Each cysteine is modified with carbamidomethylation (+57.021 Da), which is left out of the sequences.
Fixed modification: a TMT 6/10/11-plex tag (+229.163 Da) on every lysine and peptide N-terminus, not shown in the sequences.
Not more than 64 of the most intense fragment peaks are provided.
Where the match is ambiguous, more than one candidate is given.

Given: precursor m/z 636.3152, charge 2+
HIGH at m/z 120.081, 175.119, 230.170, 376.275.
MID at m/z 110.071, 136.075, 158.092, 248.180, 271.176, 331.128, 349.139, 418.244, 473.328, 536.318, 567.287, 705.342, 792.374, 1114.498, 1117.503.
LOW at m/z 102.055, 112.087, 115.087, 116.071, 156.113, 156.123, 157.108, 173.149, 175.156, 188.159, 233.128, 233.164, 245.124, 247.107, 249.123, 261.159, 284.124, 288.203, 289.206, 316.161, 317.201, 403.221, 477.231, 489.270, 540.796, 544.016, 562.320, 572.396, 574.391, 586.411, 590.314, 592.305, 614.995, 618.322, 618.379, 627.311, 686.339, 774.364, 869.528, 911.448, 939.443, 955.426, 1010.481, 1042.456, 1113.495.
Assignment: SCLDSFASR
Match confidence: 99%
PTMs: only the fixed ones
Precursor error: -1.6 ppm
Share of listed intensity explained: 45%
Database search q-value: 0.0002
From protein: Chaperone Ric-8A (Ric8a, Q3TIR3)
Protein positions: 78-86
Species: Mus musculus
Precursor neutral mass: 1270.616 Da
Peak assignments:
mz,ion
120.081,F immonium
175.119,y1
230.170,cleaved tag
567.287,y5
705.342,b4
158.092,y1-NH3
792.374,b5
112.087,R-NH3 immonium
245.124,y2-NH3
939.443,b6
317.201,b1
477.231,b2
627.311,p-H2O++
289.206,a1
774.364,b5-H2O
911.448,a6
316.161,y3-NH3
590.314,b3
1010.481,b7
955.426,y8
562.320,a3
157.108,y1-H2O

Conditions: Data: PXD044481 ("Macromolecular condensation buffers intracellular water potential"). Sample organism: Mus musculus. Recorded for this sample: material: primary lung fibroblasts; tmt channels: control, hypoosmotic, hyperosmotic, low temperature, high temperature (duplicates) mixed in one run. Digestion: trypsin. Measured on Q Exactive (HCD).